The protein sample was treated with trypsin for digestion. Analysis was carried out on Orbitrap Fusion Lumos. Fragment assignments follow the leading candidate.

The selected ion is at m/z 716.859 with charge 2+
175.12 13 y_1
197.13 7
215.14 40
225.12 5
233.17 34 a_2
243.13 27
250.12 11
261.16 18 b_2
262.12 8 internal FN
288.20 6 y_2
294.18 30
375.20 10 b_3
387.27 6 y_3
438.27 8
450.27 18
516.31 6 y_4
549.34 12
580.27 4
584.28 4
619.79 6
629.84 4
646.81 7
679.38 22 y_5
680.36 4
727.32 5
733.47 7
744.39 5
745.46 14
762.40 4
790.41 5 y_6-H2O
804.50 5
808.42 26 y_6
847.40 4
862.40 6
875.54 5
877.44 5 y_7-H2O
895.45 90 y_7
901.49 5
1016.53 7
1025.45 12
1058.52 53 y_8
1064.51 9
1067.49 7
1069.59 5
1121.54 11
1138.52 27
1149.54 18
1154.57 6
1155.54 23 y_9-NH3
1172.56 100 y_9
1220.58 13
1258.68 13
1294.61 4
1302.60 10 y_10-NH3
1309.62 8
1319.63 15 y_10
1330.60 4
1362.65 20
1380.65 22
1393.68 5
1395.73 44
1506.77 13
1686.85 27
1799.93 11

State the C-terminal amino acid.
Arginine, written R.

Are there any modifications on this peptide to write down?
The answer is no.

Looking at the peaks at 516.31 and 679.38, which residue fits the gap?
The residue matching the gap of 163.07 is tyrosine (Y), residue mass 163.06.

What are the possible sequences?
LFNYSEYEVLR
Confidence: high
Not ruled out: none

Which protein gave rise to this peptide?
1,4-alpha-glucan branching enzyme (g.36444, A0A1B6GZP8, Cuerna arida), residues 320 to 330.